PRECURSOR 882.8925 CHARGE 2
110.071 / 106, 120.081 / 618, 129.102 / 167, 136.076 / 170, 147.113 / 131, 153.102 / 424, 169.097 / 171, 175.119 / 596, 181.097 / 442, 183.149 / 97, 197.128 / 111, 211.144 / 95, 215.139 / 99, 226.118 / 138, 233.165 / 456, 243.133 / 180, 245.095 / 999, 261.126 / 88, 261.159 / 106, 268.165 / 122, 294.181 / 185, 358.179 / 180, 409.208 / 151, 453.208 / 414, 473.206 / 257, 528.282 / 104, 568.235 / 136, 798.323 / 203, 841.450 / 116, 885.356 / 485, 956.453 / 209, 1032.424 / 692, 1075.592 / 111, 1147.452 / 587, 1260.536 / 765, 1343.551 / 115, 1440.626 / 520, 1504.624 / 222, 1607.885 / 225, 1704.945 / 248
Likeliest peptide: FIPM[Oxidation]LDFSTEDYDR 99%
Elemental formula: C79H113N17O27S
Calculated monoisotopic mass: 1763.7713 Da
Error: -0.5 ppm
Intensity explained: 68%
Bond coverage: 9 of 13
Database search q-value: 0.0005
Precursor neutral mass: 1763.770 Da
Order not fixed by the main ion series: F1-I2, P3-M4, T9-E10, Y12-D13
Peaks accounted for:
| m/z | ion |
|---|---|
| 120.081 | Imm-F |
| 136.076 | Imm-Y |
| 175.119 | y1 |
| 183.149 | IP-CO internal |
| 211.144 | IP internal |
| 233.165 | a2 |
| 245.095 | PM[Oxidation] internal |
| 261.126 | M[Oxidation]L internal |
| 261.159 | b2 |
| 358.179 | IPM[Oxidation] internal |
| 453.208 | y3 |
| 473.206 | PM[Oxidation]LD internal |
| 568.235 | y4 |
| 798.323 | y6 |
| 885.356 | y7 |
| 1032.424 | y8 |
| 1147.452 | y9 |
| 1260.536 | y10 |
| 1440.626 | y12-CH4SO |
| 1504.624 | y12 |

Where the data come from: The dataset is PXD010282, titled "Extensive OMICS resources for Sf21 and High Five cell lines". The study covers Spodoptera frugiperda and Trichoplusia ni. The sample: strain: Sf21; material: cells; extract: tryptic peptides, high pH reversed-phase prefractionated; method: MaxQuant Andromeda peak list, HCD FTMS. The protein sample was treated with trypsin for digestion. Note that fragments of known charge are reported as if singly charged.